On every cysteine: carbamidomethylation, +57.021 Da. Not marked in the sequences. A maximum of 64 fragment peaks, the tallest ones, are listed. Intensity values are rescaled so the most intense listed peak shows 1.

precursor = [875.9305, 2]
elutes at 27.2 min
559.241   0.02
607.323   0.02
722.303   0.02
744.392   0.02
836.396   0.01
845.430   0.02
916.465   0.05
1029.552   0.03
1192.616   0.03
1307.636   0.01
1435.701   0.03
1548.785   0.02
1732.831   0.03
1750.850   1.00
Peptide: SDLQDYIATHYTAPR (confidence 99%)
PTMs: none
Formula: C77H115N21O26
Theoretical neutral mass: 1749.8322 Da
Precursor error: +8.1 ppm
Share of listed intensity explained: 95%
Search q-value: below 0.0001
Peak assignments: precursor = 1750.850 | y8 = 916.465 | y12 = 1435.701 | y10 = 1192.616 | y9 = 1029.552 | y7 = 845.430 | b6 = 722.303 | b5 = 559.241 | y5 = 607.323 | y13 = 1548.785 | y11 = 1307.636

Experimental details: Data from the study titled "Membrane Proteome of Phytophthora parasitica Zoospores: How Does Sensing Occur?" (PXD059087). The biological source of the sample is Phytophthora nicotianae. Conditions of this sample: material: zoospore flagella membrane fraction; time: zoospore stage; medium: V8 liquid medium, then 2% water agar for 7 days, zoospores released in water; extract: membrane-enriched (Mem-PER), SDS-PAGE gel band in-gel tryptic digest. The proteins had been digested by trypsin. Measured on timsTOF Pro.